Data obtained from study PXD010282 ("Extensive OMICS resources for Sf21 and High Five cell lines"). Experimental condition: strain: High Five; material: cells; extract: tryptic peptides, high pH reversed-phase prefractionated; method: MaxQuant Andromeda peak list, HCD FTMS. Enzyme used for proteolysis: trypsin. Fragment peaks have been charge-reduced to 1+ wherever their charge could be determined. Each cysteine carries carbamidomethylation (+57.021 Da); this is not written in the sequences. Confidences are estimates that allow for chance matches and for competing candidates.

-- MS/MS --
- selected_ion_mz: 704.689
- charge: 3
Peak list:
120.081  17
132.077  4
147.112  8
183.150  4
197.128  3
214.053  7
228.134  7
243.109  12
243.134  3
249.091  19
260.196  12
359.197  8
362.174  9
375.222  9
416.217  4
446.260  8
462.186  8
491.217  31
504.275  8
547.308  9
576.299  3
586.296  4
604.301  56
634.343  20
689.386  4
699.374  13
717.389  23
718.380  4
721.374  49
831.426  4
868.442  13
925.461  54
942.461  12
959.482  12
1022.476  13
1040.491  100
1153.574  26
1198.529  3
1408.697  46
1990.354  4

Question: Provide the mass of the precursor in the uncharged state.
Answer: 2111.045 Da, the result of (m/z minus 1.00728) times 3.

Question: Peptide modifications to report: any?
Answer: Yes, the peptide is modified: oxidation on M2.

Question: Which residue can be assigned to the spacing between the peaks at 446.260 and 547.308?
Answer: Spacing 101.048 -> threonine (T), residue mass 101.048.

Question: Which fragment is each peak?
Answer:
  147.112 y(1)
  260.196 y(2)
  375.222 y(3)
  446.260 y(4)
  547.308 y(5)
  634.343 y(6)
  721.374 y(7)
  868.442 y(8)
  925.461 y(9)
  1040.491 y(10)
  1153.574 y(11)
  249.091 b(2)
  362.174 b(3)
  491.217 b(4)
  604.301 b(5)
  717.389 b(6)
  831.426 b(7)
  959.482 b(8)
  1022.476 y(10)-18
  586.296 b(5)-18
  699.374 b(6)-18
  942.461 b(8)-17
  689.386 a(6)
  228.134 int(LN)
  243.109 int(NQ)
  243.134 int(LE)
  120.081 imm F

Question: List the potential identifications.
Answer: TM[+15.9949]LELLNQLDGFSSTADIK (99%)

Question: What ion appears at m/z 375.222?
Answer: Assignment for m/z 375.222: y(3), i.e. the last 3 residues (DIK), charge 1+.

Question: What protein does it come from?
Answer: 26S proteasome regulatory subunit 6A-B (LOC118275405, A0A2H1WL04, Spodoptera frugiperda), residues 298 to 316 (not unique: other genes encoding it, 1).

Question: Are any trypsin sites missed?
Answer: There are none.

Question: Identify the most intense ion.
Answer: The signal at m/z 1040.491 is annotated y(10): the last 10 residues (DGFSSTADIK), charge 1+.